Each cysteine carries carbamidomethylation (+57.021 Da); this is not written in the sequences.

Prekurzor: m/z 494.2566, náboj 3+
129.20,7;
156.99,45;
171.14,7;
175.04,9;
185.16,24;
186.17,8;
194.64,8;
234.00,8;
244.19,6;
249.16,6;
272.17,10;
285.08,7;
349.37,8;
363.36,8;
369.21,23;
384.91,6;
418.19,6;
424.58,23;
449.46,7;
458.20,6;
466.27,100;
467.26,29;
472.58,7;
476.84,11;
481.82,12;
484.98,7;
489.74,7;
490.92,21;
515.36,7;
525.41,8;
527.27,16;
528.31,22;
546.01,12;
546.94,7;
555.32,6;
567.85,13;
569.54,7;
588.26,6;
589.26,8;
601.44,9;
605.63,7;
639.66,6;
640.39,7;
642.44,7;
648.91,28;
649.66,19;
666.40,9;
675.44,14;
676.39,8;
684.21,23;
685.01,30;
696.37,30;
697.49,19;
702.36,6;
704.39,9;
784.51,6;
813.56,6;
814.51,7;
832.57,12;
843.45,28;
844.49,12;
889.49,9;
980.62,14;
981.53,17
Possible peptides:
1. IASTQHFTEPPPR (prob. 99%)
PTMs: none
Chemical formula: C66H101N19O20
Calculated mass: 1479.7470 Da
Cleavages seen: 8 of 12
Precursor neutral mass: 1479.748 Da
Residues whose order the peaks leave open: S3-Q5, T8-E9
Marked peaks: 156.99 = y1-H2O or a2, 175.04 = y1, 185.16 = b2, 244.19 = a3, 272.17 = y2 or b3, 369.21 = y3, 466.27 = y4, 467.26 = y4 M+1, 481.82 = y8-H2O^2, 490.92 = y8^2, 648.91 = y11^2, 675.44 = y12-H2O^2, 684.21 = y12^2, 696.37 = y6, 843.45 = y7, 844.49 = y7 M+1, 980.62 = y8

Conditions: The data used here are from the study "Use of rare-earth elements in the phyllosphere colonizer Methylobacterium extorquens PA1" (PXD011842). The sample material stems from Methylorubrum extorquens PA1. Sample conditions: strain: PA1; material: bacterial cells. Proteolysis was carried out with trypsin. For these measurements the instrument was Orbitrap Fusion and fragmentation was done by HCD. Fragment masses are of low resolution, good to about 0.5 m/z.